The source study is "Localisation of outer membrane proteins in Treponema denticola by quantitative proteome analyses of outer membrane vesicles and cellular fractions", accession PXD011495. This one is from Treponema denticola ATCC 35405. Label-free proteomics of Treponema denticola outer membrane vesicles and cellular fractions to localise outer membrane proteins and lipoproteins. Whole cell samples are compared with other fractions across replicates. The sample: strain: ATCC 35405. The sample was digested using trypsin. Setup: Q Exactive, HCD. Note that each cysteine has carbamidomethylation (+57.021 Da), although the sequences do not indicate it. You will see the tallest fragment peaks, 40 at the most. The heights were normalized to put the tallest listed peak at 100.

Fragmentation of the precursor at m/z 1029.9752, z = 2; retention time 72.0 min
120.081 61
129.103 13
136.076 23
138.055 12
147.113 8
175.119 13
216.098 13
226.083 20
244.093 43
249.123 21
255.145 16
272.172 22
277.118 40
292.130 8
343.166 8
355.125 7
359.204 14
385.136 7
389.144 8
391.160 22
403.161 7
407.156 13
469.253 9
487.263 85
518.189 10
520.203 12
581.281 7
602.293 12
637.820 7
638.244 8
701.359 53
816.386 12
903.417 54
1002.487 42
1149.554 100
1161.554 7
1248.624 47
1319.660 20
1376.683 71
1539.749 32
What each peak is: 175.119 (y1 +R) | 272.172 (y2 +P) | 359.204 (y3 +S) | 487.263 (y4 +Q) | 602.293 (y5 +D) | 701.359 (y6 +V) | 816.386 (y7 +D) | 903.417 (y8 +S) | 1002.487 (y9 +V) | 1149.554 (y10 +F) | 1248.624 (y11 +V) | 1319.660 (y12 +A) | 1376.683 (y13 +G) | 1539.749 (y14 +Y) | 277.118 (b2 +FE) | 391.160 (b3 +N) | 520.203 (b4 +E) | 255.145 (y2-NH3) | 469.253 (y4-H2O) | 249.123 (a2) | 216.098 (internal QS) | 226.083 (internal EN-H2O) | 244.093 (internal EN) | 292.130 (internal YGA) | 389.144 (internal NEY-H2O) | 407.156 (internal NEY) | 120.081 (Imm-F) | 136.076 (Imm-Y)
Match: FENEYGAVFVSDVDQSPR (99%)
Modified residues: none; Calculated monoisotopic mass: 2057.9330 Da; Mass error: +1.4 ppm; Bond coverage: 16 of 17; Protein match: Uncharacterized protein (TDE_0536, Q73QA7); Residues: 142-159; Species: Treponema denticola; Order not shown by the fragments: F1-E2